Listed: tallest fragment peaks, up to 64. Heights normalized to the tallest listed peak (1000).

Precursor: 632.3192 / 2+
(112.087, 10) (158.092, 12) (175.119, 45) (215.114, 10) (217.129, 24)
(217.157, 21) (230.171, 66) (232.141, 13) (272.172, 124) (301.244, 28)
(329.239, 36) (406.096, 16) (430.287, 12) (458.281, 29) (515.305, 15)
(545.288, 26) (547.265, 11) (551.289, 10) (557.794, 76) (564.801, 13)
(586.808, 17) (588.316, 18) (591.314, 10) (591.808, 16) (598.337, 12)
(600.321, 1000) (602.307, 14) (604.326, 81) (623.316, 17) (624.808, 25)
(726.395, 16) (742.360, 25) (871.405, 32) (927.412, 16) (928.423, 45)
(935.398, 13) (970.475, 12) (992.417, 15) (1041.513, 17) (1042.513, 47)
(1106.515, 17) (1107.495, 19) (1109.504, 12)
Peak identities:
| m/z | ion |
|---|---|
| 175.12 | y1 |
| 232.14 | y2 |
| 602.31 | y5 |
| 935.40 | y8 |
| 329.24 | b1 |
| 458.28 | b2 |
| 515.31 | b3 |
| 158.09 | y1-NH3 |
| 215.11 | y2-NH3 |
| 742.36 | y7-CH4SO |
| 871.41 | y8-CH4SO |
| 598.34 | b4-CH4SO |
| 726.40 | b5-CH4SO |
| 301.24 | a1 |
| 430.29 | a2 |
| 600.32 | prec-CH4SO^2 |
| 623.32 | prec-H2O^2 |
| 112.09 | Imm-R-NH3 |
| 230.17 | cleaved tag |
Rank 1: (+229.16)-VEGM(+15.99)QNQGR, 0.90
Formula: C47[13C]4H87N16[15N]O18S | Precursor error: -0.1 ppm | Share of listed intensity explained: 67% | Source protein: Ribosome-binding protein 1 (Rrbp1, F1M853) | Taxon: Rattus norvegicus | Precursor neutral mass: 1262.624 Da

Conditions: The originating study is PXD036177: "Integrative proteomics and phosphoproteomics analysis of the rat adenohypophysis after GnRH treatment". The sample derives from Rattus norvegicus. The sample: material: adenohypophysis; multiplexed conditions: negative control and GnRH (gonadorelin) treated. Digest: trypsin. Precursors were fragmented using HCD; instrument: Q Exactive HF.